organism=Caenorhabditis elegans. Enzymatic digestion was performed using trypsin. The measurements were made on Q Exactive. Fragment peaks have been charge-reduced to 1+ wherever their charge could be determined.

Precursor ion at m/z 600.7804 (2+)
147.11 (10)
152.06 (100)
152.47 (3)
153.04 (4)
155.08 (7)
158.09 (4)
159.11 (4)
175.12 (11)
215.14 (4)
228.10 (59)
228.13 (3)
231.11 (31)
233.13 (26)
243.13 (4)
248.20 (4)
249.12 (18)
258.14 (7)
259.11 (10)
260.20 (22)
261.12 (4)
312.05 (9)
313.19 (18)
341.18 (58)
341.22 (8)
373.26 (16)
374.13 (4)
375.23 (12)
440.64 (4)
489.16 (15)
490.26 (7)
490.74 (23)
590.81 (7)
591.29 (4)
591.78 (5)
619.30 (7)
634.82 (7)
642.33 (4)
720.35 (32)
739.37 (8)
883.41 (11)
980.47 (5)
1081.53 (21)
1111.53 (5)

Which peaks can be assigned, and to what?
y1-NH3 = 158.09, y1 = 175.12, y3 = 375.23, y4 = 490.26, y8++ = 490.74, prec-H2O++ = 591.78, y5 = 619.30, y6 = 720.35, y7 = 883.41, y8 = 980.47

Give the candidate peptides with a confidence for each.
#1 YGPYTEN[Deamidated]SIR: 99%

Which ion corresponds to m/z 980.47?
At m/z 980.47: y8, corresponding to the last 8 residues (PYTENSIR), charge 1+.